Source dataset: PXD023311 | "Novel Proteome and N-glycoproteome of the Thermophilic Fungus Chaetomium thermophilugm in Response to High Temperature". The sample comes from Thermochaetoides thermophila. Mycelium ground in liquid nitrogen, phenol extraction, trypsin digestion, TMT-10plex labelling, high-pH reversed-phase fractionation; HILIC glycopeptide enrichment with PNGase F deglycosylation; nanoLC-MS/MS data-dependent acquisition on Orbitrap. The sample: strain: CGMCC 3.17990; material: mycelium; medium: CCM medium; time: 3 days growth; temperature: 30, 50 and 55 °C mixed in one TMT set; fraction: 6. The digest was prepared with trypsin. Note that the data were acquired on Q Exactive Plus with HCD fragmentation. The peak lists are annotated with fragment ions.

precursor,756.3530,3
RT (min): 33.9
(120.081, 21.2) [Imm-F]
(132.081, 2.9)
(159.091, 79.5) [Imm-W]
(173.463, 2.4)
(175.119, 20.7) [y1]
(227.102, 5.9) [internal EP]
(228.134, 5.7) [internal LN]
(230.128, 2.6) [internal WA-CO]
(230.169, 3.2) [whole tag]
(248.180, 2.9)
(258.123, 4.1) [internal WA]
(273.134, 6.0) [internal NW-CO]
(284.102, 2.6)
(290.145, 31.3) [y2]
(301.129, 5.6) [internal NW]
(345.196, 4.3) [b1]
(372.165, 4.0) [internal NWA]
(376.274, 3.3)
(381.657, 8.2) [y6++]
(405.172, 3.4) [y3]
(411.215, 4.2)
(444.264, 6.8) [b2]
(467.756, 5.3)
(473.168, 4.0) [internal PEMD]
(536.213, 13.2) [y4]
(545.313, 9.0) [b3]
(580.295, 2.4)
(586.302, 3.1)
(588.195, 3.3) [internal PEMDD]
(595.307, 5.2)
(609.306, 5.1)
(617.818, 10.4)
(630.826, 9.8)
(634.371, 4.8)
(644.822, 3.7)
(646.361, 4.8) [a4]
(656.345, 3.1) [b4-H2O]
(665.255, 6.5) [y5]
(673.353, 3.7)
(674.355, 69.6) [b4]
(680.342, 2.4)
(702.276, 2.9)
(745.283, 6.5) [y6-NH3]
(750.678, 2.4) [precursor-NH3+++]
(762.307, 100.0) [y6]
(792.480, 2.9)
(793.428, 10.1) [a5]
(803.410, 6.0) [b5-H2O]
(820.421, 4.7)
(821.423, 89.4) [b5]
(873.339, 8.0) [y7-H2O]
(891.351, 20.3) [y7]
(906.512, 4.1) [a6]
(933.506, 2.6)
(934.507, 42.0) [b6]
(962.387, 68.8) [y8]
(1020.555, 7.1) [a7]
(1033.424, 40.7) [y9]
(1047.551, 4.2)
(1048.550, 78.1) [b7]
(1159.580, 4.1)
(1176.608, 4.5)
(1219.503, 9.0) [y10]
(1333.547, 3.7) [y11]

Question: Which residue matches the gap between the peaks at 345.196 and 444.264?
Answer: The separation is 99.068, consistent with valine (V) at residue mass 99.068.

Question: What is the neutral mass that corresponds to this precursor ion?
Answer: Computed: 2266.037 Da. Method: (m/z − 1.00728) × 3.

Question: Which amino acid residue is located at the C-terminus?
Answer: That is arginine (R).

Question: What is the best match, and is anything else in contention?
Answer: (tmt)-DVTEFLNWAAEPEMDDR
Estimated confidence: 99%
Next best: none found